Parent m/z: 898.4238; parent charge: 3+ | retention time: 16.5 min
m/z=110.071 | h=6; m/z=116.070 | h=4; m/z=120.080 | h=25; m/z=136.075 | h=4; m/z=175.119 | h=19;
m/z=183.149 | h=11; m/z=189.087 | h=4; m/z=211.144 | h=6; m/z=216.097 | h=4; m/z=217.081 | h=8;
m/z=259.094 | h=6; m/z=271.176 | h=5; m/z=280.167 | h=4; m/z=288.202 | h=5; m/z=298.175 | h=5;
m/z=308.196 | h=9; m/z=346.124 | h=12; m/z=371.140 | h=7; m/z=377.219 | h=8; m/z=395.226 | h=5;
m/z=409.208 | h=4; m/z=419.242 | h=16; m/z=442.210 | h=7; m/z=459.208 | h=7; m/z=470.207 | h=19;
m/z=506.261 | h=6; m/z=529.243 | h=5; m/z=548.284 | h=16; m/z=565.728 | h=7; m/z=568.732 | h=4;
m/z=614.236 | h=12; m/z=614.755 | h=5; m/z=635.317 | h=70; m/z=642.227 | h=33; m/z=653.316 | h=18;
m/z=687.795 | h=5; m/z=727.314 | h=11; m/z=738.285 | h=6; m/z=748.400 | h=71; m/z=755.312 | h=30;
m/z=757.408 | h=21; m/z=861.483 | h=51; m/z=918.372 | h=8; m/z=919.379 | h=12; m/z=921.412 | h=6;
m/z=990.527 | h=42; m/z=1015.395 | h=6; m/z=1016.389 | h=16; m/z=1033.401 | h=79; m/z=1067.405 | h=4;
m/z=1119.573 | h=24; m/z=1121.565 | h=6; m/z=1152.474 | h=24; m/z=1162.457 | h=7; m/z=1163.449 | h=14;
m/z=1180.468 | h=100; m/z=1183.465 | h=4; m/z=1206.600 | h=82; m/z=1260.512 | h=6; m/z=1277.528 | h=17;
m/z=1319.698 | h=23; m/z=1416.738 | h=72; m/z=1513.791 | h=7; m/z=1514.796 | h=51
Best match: NTC[Carbamidomethyl]EHIYDFPPLSEELISEMIR
Posterior probability: 0.99
Modified residues: carbamidomethylation on C3
Monoisotopic mass: 2692.2513 Da
Precursor mass error: -0.6 ppm
Share of listed intensity explained: 81%
Backbone bonds with an ion: 18 of 21
Order taken from the database: N1-T2, C3-H5
Identified fragments: y1 at 175.12 | y2 at 288.20 | y3 at 419.24 | y4 at 548.28 | y5 at 635.32 | y6 at 748.40 | y7 at 861.48 | y8 at 990.53 | y9 at 1119.57 | y10 at 1206.60 | y12 at 1416.74 | y13 at 1513.79 | b2 at 216.10 | b5 at 642.23 | b6 at 755.31 | b7 at 918.37 | b8 at 1033.40 | b9 at 1180.47 | b10 at 1277.53 | b11++ at 687.80 | y2-NH3 at 271.18 | b6-NH3 at 738.29 | b8-H2O at 1015.40 | b9-H2O at 1162.46 | b9-NH3 at 1163.45 | a5 at 614.24 | a6 at 727.31 | a9 at 1152.47 | int PL-CO at 183.15 | int SE-CO at 189.09 | int PL at 211.14 | int SE at 217.08 | int EE at 259.09 | int PLS-H2O at 280.17 | int PLS at 298.18 | int PPL at 308.20 | int SEE at 346.12 | int PPLS at 395.23 | int LSEE at 459.21 | int PPLSEE at 653.32 | immonium H at 110.07 | immonium F at 120.08 | immonium Y at 136.08

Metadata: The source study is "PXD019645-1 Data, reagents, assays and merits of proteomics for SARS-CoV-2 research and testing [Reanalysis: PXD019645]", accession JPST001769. Proteolysis was carried out with trypsin. MS used: Orbitrap Fusion Lumos.